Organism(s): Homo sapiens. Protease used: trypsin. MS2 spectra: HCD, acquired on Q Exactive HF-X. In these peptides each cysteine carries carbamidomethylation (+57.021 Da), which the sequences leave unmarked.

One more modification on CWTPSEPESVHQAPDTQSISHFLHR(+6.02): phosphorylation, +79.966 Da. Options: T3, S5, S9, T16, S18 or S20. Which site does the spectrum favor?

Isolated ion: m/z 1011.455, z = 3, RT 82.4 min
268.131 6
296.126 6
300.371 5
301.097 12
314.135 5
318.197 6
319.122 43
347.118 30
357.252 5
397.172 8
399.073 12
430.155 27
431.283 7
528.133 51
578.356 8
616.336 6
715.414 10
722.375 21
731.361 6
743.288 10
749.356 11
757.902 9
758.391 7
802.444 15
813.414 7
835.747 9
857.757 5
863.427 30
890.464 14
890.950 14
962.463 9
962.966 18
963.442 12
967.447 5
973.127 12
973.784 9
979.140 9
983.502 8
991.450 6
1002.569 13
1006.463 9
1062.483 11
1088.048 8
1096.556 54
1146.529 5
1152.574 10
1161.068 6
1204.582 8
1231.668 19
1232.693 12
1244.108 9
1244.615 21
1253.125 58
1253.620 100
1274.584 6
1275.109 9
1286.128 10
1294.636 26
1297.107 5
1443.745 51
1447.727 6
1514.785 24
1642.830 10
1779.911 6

On the basis of b3 at 528.133, y21^2+ at 1204.582 and y22^2+ at 1253.125, the site that fits is T3, not S5. Supporting ion data: b3 at 528.133, y19^2+ at 1096.556 and y22^2+ at 1253.125. Fit: T3, not S9. With the modification on T3 there is a fit to y19^2+ at 1096.556, y22^2+ at 1253.125 and y12 at 1443.745; with it on T16 there is not. Site = T3; peptide = CWT(+79.97)PSEPESVHQAPDTQSISHFLHR(+6.02).

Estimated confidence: 99%
Assigned peaks: 296.13 is PSE-H2O internal, 314.14 is PSE internal, 318.20 is y2, 319.12 is a2, 347.12 is b2, 430.16 is b3-H3PO4, 431.28 is y3, 528.13 is b3, 578.36 is y4, 616.34 is y10^2+, 715.41 is y5, 722.38 is y12^2+, 743.29 is b6-H3PO4, 757.90 is y13^2+, 802.44 is y6, 813.41 is y14-NH3^2+, 835.75 is y22^3+, 890.46 is y15^2+, 983.50 is y17^2+, 1002.57 is y8, 1088.05 is y19-NH3^2+, 1096.56 is y19^2+, 1152.57 is y20-NH3^2+, 1161.07 is y20^2+, 1204.58 is y21^2+, 1231.67 is y10, 1244.11 is y22-H2O^2+, 1244.62 is y22-NH3^2+, 1253.13 is y22^2+, 1253.62 is y22^2+ iso1, 1294.64 is y23-H3PO4^2+, 1443.75 is y12, 1514.79 is y13, 1642.83 is y14, 1779.91 is y15